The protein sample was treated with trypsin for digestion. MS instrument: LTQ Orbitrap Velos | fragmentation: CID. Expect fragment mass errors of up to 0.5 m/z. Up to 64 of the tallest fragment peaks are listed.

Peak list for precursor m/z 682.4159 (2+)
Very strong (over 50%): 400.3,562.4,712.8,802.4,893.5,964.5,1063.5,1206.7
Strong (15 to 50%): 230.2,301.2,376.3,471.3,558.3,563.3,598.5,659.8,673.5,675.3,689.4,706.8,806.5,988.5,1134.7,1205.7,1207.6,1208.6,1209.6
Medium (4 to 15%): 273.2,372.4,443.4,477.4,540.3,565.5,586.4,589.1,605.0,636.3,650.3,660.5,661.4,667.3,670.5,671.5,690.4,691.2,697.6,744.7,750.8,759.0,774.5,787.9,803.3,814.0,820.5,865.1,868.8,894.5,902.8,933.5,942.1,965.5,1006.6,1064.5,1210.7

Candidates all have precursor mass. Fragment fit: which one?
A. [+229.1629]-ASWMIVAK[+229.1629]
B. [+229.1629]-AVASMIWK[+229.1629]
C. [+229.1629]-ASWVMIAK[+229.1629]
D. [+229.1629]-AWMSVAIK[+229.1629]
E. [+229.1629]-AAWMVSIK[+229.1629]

It's B: [+229.1629]-AVASMIWK[+229.1629].

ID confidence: firm, 99%
Identified fragments: y1 376.3, y2 562.4, y3 675.3, y4 806.5, y5 893.5, y6 964.5, y7 1063.5, b1 301.2, b2 400.3, b3 471.3, b4 558.3, b5 689.4, b6 802.4, b7 988.5, b4-H2O 540.3, a1 273.2, a2 372.4, a3 443.4, a5 661.4, a6 774.5, parent-H2O²⁺ 673.5, y2 isotope 563.3, b5 isotope 690.4, b6 isotope 803.3, y5 isotope 894.5, y6 isotope 965.5, y7 isotope 1064.5